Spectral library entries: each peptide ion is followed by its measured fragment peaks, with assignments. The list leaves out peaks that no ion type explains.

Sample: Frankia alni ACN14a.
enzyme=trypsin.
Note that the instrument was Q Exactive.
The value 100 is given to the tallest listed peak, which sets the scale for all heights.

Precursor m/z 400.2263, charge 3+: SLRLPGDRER
84.045 37 imm. E-H2O
86.097 54 imm. L/I
102.055 10 imm. E
112.087 31 imm. R-NH3
157.109 12 y1-H2O
158.092 8 y1-NH3
173.129 100 a2
174.134 13 a2 iso1
175.119 86 y1
201.125 15 b2
222.122 4 y3-NH3++
230.635 81 y3++
242.197 17 internal-LR-CO
270.192 32 internal-LR
304.162 12 y2
333.522 7 y8+++
340.198 7 b3-NH3
356.672 14 y6-NH3++
357.224 26 b3
365.185 42 y6++
394.223 12 p-H2O+++
394.552 25 p-NH3+++
413.216 7 y7-NH3++
421.728 34 y7++
443.237 9 y3-NH3
448.263 12 b8++
491.265 81 y8-NH3++
512.781 7 b9++
547.807 24 y9-NH3++
558.262 4 y4-NH3
615.281 20 y5-NH3
712.339 10 y6-NH3
739.414 24 b7
ID confidence: confident

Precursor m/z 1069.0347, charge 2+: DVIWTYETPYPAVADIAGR
159.092 16 imm. W
169.097 1 internal-PA
175.119 7 y1
187.108 8 a2
213.160 2 internal-VI
215.103 22 b2
232.141 4 y2
237.123 3 internal-TY-CO
260.140 2 internal-WT-CO
265.119 3 internal-TY
268.166 2 internal-PAV
270.124 4 internal-WT-H2O
288.134 6 internal-WT
293.113 3 internal-YE
303.177 5 y3
328.187 24 b3
376.148 2 internal-TYE-H2O
383.208 4 internal-IWT-H2O
394.161 5 internal-TYE
401.223 3 internal-IWT
416.262 17 y4
454.233 2 internal-PAVAD
486.271 2 a4
495.206 2 internal-TYET
514.267 10 b4
531.291 4 y5
580.237 4 internal-WTYE
587.321 2 a5
597.304 6 b5-H2O
602.330 7 y6
615.315 7 b5
701.396 3 y7
760.365 4 b6-H2O
869.486 23 y9
889.410 2 b7-H2O
907.423 2 b7
1008.467 2 b8
1032.551 5 y10
1112.583 2 y11-NH3
1129.601 100 y11
1212.644 2 y12-H2O
1230.650 33 y12
1341.681 7 y13-H2O
1359.693 24 y13
1504.737 2 y14-H2O
1505.749 2 y14-H2O iso1
1522.759 22 y14
1605.799 2 y15-H2O
1606.801 2 y15-H2O iso1
1623.805 20 y15
ID confidence: confident

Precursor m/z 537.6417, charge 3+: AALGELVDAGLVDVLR
115.087 14 a2
143.082 14 b2
143.118 10 internal-LG-CO
157.134 3 internal-AL-CO
158.092 3 y1-NH3
159.077 7 internal-GE-CO
171.113 8 internal-LG
175.119 28 y1
185.129 3 internal-AL
185.165 13 internal-LV-CO
187.071 12 internal-GE
187.108 5 internal-VD-CO
213.160 7 internal-LV
215.103 15 internal-VD
215.140 2 internal-EL-CO
242.150 4 internal-ALG
243.133 3 internal-EL
244.093 7 internal-DAG
256.165 6 b3
271.176 8 y2-NH3
288.203 11 y2
300.155 21 internal-LGE
301.190 5 y5++
313.188 4 b4
314.170 4 internal-VDV
328.187 6 internal-LVD
357.176 4 internal-DAGL
371.190 5 internal-ALGE
385.208 2 internal-GLVD
387.272 47 y3
399.223 4 internal-GELV
413.240 6 internal-LGEL
424.218 3 b5-H2O
442.229 13 b5
485.276 4 y4-NH3
502.299 100 y4
527.320 6 a6
555.314 15 b6
601.367 98 y5
626.386 2 a7
636.370 2 b7-H2O
654.384 6 b7
714.452 15 y6
751.400 2 b8-H2O
769.411 10 b8
771.473 42 y7
840.450 2 b9
842.512 17 y8
879.458 4 b10-H2O
897.468 10 b10
940.520 2 y9-NH3
957.537 32 y9
1056.607 7 y10
ID confidence: confident